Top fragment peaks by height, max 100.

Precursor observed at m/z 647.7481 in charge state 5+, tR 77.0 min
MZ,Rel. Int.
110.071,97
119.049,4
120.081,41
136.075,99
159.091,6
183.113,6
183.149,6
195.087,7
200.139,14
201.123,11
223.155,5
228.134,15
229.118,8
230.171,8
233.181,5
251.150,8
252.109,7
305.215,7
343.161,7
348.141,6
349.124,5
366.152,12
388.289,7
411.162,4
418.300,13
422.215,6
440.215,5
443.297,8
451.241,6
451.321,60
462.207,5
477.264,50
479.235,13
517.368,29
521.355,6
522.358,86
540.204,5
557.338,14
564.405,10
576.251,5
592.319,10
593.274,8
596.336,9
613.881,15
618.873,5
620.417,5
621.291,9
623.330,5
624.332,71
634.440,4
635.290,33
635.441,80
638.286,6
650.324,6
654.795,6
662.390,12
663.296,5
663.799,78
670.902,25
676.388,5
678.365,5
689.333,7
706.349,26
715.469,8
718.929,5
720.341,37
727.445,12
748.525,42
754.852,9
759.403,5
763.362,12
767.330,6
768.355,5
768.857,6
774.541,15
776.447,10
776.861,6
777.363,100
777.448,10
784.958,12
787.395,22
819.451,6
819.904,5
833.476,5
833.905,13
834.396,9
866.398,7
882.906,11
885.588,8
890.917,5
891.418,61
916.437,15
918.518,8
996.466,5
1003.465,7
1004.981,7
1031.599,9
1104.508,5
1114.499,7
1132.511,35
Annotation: y1 +K[+304.2071] 451.321 | y2 +A 522.358 | y3 +I 635.441 | y4 +L 748.525 | y5 +H 885.588 | y5^2 443.297 | y7^2 +NN 557.338 | y8^2 +I 613.881 | y9^2 +N 670.902 | y10^2 +L 727.445 | y11^2 +D 784.958 | b2 +[+304.2071]-GD 477.264 | b3 +F 624.332 | b4 +Y 787.395 | b5 +E 916.437 | b6 +S 1003.465 | b7 +E 1132.511 | b8^2 +H 635.290 | b9^2 +G 663.799 | b10^2 +I 720.341 | b11^2 +N 777.363 | b12^2 +I 833.905 | b13^2 +D 891.418 | b15^2 +LN 1004.981 | y9-NH3^2 662.390 | y10-NH3^2 718.929 | y11-NH3^2 776.447 | b7-H2O 1114.499 | b9-H2O^2 654.795 | b11-H2O^2 768.355 | b11-NH3^2 768.857 | b13-NH3^2 882.906 | b15-NH3^2 996.466 | a3 596.336 | a4 759.403 | HG internal 195.087 | IN-CO internal 200.139 | ID-CO internal 201.123 | HL-CO internal 223.155 | IN internal 228.134 | ID internal 229.118 | HL internal 251.150 | NH internal 252.109 | NID internal 343.161 | NNH internal 366.152 | SEHG internal 411.162 | HGIN internal 422.215 | INNH internal 479.235 | Imm-H 110.071 | Imm-F 120.081 | Imm-Y 136.075 | tag ion 305.215
Best candidate: [+304.2071]-GDFYESEHGINIDLNINNHLIAK[+304.2071], 99%
Modified residues: a TMTpro tag on the N-terminus and a TMTpro tag on K23; Formula: C132[13C]14H226N34[15N]4O44; Precursor mass error: +2.3 ppm; Bonds covered: 20 of 22; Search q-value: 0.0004; Measured neutral mass: 3233.704 Da; Order taken from the database: G1-D2

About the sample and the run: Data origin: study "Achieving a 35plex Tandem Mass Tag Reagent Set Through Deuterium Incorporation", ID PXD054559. The sample was obtained from Homo sapiens. Sample details: material: cells. Cleavage enzyme: trypsin. Fragmentation method: HCD.